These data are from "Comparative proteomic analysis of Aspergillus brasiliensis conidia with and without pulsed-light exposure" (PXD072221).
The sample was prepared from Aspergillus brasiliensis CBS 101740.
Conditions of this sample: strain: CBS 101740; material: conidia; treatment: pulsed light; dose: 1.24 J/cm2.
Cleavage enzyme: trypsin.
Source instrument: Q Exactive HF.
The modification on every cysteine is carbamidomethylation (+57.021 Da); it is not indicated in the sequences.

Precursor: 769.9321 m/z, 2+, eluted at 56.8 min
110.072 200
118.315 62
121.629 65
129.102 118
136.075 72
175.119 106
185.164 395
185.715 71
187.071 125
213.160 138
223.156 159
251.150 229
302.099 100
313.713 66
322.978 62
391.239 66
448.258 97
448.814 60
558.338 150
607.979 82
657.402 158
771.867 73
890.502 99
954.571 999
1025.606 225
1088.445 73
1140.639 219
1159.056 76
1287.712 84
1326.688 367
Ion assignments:
175.12 → y1
558.34 → y5
657.40 → y6
954.57 → y9
1025.61 → y10
1140.64 → y11
1326.69 → y13
213.16 → b2
185.16 → a2
187.07 → internal GE
302.10 → internal GED
Peptide call: LVGEDAPSIVAVNVR
Estimated confidence: 99%
Lower-ranked matches: none
Calculated monoisotopic mass: 1537.8464 Da; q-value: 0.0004; Neutral mass: 1537.850 Da; Residues whose order the peaks leave open: L1-V2, G3-E4, P7-I9, A11-V14